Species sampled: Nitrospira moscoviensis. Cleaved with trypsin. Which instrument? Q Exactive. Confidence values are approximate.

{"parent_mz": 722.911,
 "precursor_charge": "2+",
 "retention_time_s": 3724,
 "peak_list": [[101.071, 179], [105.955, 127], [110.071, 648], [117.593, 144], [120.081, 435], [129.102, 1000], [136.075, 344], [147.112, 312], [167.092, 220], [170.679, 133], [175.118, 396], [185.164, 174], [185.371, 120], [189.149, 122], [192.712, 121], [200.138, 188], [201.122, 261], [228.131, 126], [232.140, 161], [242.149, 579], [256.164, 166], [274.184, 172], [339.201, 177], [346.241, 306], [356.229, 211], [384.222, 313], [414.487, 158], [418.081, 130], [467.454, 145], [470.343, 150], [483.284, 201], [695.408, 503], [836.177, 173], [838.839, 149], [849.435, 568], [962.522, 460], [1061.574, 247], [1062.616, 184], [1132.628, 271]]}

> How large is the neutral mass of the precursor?
1443.807 Da, i.e. (m/z − 1.00728) × 2.

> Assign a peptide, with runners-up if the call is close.
GALAAVLGMESVAKK
Probability correct: 99%

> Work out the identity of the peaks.
101.071 is a2 | 129.102 is y1-H2O | 147.112 is y1 | 242.149 is b3 | 256.164 is internal ALA | 346.241 is y3 | 384.222 is b5 | 483.284 is b6 | 849.435 is y8 | 962.522 is y9 | 1061.574 is y10 | 1132.628 is y11